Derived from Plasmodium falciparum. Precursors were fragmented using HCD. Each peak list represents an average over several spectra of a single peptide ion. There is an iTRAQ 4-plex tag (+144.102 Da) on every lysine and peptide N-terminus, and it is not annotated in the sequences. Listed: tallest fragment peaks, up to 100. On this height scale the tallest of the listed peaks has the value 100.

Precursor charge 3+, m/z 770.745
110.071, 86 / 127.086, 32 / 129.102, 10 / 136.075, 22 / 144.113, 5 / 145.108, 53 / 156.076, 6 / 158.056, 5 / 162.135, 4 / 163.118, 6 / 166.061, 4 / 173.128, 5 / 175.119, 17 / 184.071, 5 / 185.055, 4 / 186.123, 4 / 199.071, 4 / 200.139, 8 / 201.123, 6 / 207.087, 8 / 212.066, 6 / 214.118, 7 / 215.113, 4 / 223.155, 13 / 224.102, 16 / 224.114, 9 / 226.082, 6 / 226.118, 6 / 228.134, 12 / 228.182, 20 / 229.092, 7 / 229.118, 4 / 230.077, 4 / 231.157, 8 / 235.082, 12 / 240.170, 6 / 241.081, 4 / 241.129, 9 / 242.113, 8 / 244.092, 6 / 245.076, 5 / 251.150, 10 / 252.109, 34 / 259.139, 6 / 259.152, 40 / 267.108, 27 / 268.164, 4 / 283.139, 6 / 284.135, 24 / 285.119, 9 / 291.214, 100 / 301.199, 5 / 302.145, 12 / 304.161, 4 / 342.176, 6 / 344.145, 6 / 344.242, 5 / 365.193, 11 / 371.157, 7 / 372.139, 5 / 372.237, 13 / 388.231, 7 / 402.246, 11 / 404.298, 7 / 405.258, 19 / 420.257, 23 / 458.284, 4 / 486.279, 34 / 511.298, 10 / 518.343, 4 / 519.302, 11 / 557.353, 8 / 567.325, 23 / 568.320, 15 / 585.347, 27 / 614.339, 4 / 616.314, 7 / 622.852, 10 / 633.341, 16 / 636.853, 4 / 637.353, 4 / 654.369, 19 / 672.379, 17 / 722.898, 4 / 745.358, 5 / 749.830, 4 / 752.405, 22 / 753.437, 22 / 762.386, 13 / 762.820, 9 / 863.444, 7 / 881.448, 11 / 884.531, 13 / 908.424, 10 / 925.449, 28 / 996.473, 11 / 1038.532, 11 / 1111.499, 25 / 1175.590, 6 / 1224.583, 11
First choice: NINVSVIHNHIYENNNK
Certainty: near certain
Mods: only the fixed ones; Calculated mass: 2309.2120 Da; Cleavages seen: 15 of 16; Residues whose order the peaks leave open: V6-I7
Labelled peaks: [(110.071, "imm. H"), (136.075, "imm. Y"), (145.108, "cleaved tag"), (186.123, "int. NV-CO"), (200.139, "int. IN-CO"), (214.118, "int. NV"), (223.155, "int. IH-CO"), (224.114, "int. HN-CO"), (226.082, "int. EN-H2O"), (228.134, "int. IN"), (229.092, "int. NN"), (231.157, "a1"), (244.092, "int. EN"), (251.150, "int. IH"), (252.109, "int. HN"), (259.152, "b1"), (291.214, "y1"), (344.242, "a2"), (365.193, "int. IHN"), (372.237, "b2"), (388.231, "y2-NH3"), (405.258, "y2"), (458.284, "a3"), (486.279, "b3"), (511.298, "b8 2+"), (519.302, "y3"), (557.353, "a4"), (568.320, "b9 2+"), (585.347, "b4"), (616.314, "y4-NH3"), (633.341, "y4"), (636.853, "b10 2+"), (637.353, "b10 2+ 13C"), (654.369, "b5-H2O"), (672.379, "b5"), (745.358, "y5-NH3"), (753.437, "b6-H2O"), (762.386, "y5"), (863.444, "y13 2+"), (884.531, "b7"), (908.424, "y6-NH3"), (925.449, "y6"), (1038.532, "y7"), (1175.590, "y8")]